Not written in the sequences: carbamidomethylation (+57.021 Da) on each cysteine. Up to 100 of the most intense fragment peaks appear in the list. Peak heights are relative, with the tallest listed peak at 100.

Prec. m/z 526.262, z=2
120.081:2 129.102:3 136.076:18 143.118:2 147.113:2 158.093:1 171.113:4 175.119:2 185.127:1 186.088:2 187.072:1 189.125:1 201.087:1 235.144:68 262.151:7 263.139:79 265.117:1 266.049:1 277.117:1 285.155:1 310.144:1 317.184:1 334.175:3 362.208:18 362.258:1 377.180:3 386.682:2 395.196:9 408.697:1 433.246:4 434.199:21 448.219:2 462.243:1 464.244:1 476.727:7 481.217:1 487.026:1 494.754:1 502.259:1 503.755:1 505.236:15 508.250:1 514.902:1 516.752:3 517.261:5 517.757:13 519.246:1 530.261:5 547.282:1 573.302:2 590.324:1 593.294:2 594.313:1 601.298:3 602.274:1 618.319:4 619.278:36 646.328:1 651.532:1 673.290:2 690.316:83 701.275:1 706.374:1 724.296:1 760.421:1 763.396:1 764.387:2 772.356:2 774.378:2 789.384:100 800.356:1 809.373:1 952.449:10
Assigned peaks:
| m/z | ion |
|---|---|
| 136.076 | immonium Y |
| 143.118 | VA-CO internal |
| 158.093 | y(1)-NH3 |
| 171.113 | VA internal |
| 175.119 | y(1) |
| 186.088 | AN internal |
| 235.144 | a(2) |
| 262.151 | y(2) |
| 263.139 | b(2) |
| 285.155 | VAN internal |
| 310.144 | y(6) 2+ |
| 334.175 | YVA internal |
| 362.208 | b(3) |
| 377.180 | y(3) |
| 386.682 | y(8)-NH3 2+ |
| 395.196 | y(8) 2+ |
| 433.246 | b(4) |
| 434.199 | y(4) |
| 448.219 | YVAN internal |
| 476.727 | y(9) 2+ |
| 505.236 | y(5) |
| 517.261 | precursor-H2O 2+ |
| 530.261 | b(5)-NH3 |
| 547.282 | b(5) |
| 601.298 | b(6)-NH3 |
| 618.319 | b(6) |
| 619.278 | y(6) |
| 673.290 | y(7)-NH3 |
| 690.316 | y(7) |
| 772.356 | b(8)-H2O |
| 789.384 | y(8) |
| 952.449 | y(9) |
Best candidate: VYVANAGDSR
Estimated confidence: 0.99
Competing matches: none
Molecular formula: C44H70N14O16
Theoretical neutral mass: 1050.5094 Da
Backbone bonds with an ion: 9 of 9
Precursor neutral mass: 1050.509 Da

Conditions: Sample details: run type: standard. The experiment used HCD for fragmentation. No biological sample was used; the peptides were synthesised.